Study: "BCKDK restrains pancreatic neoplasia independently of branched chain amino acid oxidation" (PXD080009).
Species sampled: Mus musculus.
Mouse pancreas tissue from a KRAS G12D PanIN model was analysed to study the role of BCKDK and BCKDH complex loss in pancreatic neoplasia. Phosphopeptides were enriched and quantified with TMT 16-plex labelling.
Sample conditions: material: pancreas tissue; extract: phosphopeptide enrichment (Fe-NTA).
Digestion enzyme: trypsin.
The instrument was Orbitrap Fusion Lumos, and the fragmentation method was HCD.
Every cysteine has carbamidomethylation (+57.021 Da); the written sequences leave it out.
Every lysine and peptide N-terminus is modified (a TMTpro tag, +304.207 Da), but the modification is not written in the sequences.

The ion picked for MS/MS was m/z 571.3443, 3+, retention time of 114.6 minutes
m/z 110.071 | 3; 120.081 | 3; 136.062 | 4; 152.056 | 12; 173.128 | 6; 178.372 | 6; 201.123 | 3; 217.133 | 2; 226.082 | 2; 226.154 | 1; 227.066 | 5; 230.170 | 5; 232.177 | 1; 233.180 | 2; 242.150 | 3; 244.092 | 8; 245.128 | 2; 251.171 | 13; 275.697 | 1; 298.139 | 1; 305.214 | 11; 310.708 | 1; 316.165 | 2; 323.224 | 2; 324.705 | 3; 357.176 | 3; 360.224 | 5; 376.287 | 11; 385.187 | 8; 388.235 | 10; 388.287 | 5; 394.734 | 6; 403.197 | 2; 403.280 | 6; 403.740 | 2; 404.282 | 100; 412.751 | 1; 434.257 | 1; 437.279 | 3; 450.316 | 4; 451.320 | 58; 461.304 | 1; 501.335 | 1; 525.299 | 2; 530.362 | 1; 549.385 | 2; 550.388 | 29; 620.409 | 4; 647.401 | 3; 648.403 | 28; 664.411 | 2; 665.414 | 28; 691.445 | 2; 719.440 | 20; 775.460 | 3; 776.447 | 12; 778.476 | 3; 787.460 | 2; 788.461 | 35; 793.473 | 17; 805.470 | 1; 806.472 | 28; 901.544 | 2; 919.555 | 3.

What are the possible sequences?
VPFASIQDVK
Confidence: 99%
Next best: none

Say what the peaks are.
404.28 b_1 | 451.32 y_1 | 788.46 b_5-H2O | 550.39 y_2 | 665.41 y_3 | 806.47 b_5 | 648.40 b_3 | 719.44 b_4 | 793.47 y_4 | 776.45 y_4-NH3 | 376.29 a_1 | 305.21 tag ion | 388.24 y_4-H2O^2+ | 244.09 int(QD) | 173.13 int(SI-CO) | 620.41 a_3 | 919.56 b_6 | 242.15 int(IQ) | 120.08 F immonium | 357.18 int(IQD) | 775.46 y_4-H2O | 201.12 int(SI) | 647.40 y_3-H2O | 778.48 a_5 | 316.17 int(PFA) | 691.45 a_4 | 245.13 int(PF) | 901.54 b_6-H2O | 403.20 int(PFAS) | 217.13 int(PF-CO) | 501.34 b_2 | 275.70 y_2^2+

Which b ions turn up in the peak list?
b1, b2, b3, b4, b5 and b6.

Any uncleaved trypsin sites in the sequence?
Missed sites: 0.

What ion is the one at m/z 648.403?
That's b_3 at m/z 648.403, in other words the first 3 residues (VPF), charge 1+.

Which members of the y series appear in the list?
y1, y2, y3 and y4.